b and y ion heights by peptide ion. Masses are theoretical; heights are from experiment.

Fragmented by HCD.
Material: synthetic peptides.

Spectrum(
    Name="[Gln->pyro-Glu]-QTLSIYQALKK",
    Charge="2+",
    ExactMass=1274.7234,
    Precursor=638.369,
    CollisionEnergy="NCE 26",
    peaks=[(147.113,16,"y1"),(275.208,17,"y2"),(326.171,7,"b3"),(388.292,6,"y3"),(413.203,33,"b4"),(432.271,8,"y7++"),(459.329,13,"y4"),(475.787,33,"y8++"),(526.287,12,"b5"),(532.329,16,"y9++"),(587.388,19,"y5"),(689.350,6,"b6"),(750.451,100,"y6"),(817.409,2,"b7"),(863.535,24,"y7"),(888.446,13,"b8"),(950.567,27,"y8"),(1001.530,4,"b9")]
)

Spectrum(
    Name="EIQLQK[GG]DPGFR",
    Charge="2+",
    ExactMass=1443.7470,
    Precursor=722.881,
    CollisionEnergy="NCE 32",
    peaks=[(175.119,6,"y1"),(243.134,3,"b2"),(322.187,1,"y2"),(371.193,15,"b3"),(379.209,2,"y3"),(476.262,100,"y4"),(481.246,1,"y7++"),(484.277,3,"b4"),(537.788,2,"y8++"),(591.289,10,"y5"),(833.426,19,"y6"),(961.485,28,"y7"),(969.500,3,"b7"),(1074.569,26,"y8"),(1202.628,10,"y9")]
)

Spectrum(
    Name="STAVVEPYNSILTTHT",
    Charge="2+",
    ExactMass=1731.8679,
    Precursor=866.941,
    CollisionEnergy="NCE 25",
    peaks=[(189.087,3,"b2"),(257.124,2,"y2"),(260.124,31,"b3"),(358.172,3,"y3"),(359.193,60,"b4"),(458.261,29,"b5"),(459.220,8,"y4"),(572.304,9,"y5"),(573.793,13,"y10++"),(587.304,19,"b6"),(638.314,4,"y11++"),(685.388,2,"y6"),(687.849,2,"y12++"),(737.383,2,"y13++"),(772.420,4,"y7"),(772.901,3,"y14++"),(886.463,4,"y8"),(1049.526,3,"y9"),(1146.579,100,"y10"),(1275.622,47,"y11"),(1374.690,35,"y12"),(1375.710,16,"b13"),(1473.758,2,"y13")]
)